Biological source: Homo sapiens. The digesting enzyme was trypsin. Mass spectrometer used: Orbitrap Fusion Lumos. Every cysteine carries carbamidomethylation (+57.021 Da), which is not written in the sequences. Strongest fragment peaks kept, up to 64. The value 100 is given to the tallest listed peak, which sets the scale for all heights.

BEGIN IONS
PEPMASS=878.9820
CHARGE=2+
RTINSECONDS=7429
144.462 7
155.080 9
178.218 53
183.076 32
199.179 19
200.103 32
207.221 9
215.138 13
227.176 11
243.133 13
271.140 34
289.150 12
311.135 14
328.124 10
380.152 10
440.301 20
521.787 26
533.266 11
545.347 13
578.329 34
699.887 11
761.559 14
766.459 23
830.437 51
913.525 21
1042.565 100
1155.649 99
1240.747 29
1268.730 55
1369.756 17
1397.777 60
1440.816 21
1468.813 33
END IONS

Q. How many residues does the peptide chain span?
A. 17 amino acid residues.

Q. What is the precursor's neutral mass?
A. 1755.949 Da, obtained as 2 × (m/z − 1.00728).

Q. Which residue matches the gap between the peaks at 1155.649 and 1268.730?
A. Peak-to-peak difference 113.081; matches leucine or isoleucine (L/I), residue mass 113.084.

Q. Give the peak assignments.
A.
  289.150 y3 +QAA
  440.301 b4
  766.459 b8
  913.525 b9 +F
  1042.565 b10 +E
  521.787 b10²⁺
  1155.649 b11 +L
  578.329 b11²⁺
  1268.730 b12 +L
  1397.777 b13 +E
  1468.813 b14 +A
  271.140 y3-H2O
  1240.747 a12
  1440.816 a14
  155.080 internal PG
  199.179 internal II-CO
  200.103 internal AQ
  215.138 internal EL-CO
  227.176 internal II
  243.133 internal EL

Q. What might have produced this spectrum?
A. GIIRPGTAFELLEAQAA [99%]

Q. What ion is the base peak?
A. For m/z 1042.565, the assignment is b10: the first 10 residues (GIIRPGTAFE), charge 1+.